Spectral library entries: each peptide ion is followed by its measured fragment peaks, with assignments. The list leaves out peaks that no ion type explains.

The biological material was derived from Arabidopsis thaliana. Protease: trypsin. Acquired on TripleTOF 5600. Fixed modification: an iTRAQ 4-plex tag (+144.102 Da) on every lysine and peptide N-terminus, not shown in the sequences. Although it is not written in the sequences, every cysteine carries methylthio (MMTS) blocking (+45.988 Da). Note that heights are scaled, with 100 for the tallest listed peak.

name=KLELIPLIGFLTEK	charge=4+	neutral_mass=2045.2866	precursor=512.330
Peak m/z	I (%)	Ion
291.215	97	y1
386.754	38	b4(2+)
420.255	43	y2
443.299	46	b5(2+)
491.839	38	b6(2+)
502.396	23	a2
507.826	44	precursor-H2O(4+)
521.307	100	y3
604.916	31	b8(2+)
633.422	81	b9(2+)
634.392	59	y4
659.431	35	b3
772.532	89	b4
838.495	42	y6
885.595	69	b5
1095.754	65	b7
1412.912	63	b10
//
Conf.: 99%

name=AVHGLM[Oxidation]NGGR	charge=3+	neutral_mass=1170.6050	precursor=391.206
Peak m/z	I (%)	Ion
188.147	8	a1
216.142	14	b1
272.131	2	y3-NH3
287.218	4	a2
289.161	6	y3
315.208	11	b2
386.172	4	y4-NH3
403.202	13	y4
424.278	5	a3
452.270	4	b3
486.238	18	y5-CH4SO
509.291	6	b4
550.242	10	y5
622.367	3	b5
769.420	3	b6
1171.609	100	precursor
//
Conf.: 99%

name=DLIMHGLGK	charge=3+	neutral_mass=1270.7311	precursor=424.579
Peak m/z	I (%)	Ion
260.134	99	b1
291.213	100	y1
348.236	62	y2
373.225	67	b2
486.302	50	b3
518.351	72	y4
655.400	22	y5
811.426	28	b6
//
Conf.: 99%

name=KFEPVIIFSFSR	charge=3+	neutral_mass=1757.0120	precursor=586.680
Peak m/z	I (%)	Ion
207.112	12	int FS-CO
227.104	12	int EP
235.108	18	int FS
245.128	20	y2-NH3
347.210	42	b3(2+)
395.737	71	b4(2+)
409.225	18	y3
417.314	21	b1
445.272	51	b5(2+)
496.257	47	y4
501.815	48	b6(2+)
564.369	12	b2
643.319	100	y5
665.419	12	a3
693.413	30	b3
756.396	77	y6
790.465	13	b4
869.488	70	y7
889.543	29	b5
968.557	21	y8
1002.629	29	b6
1065.598	16	y9
//
Conf.: 99%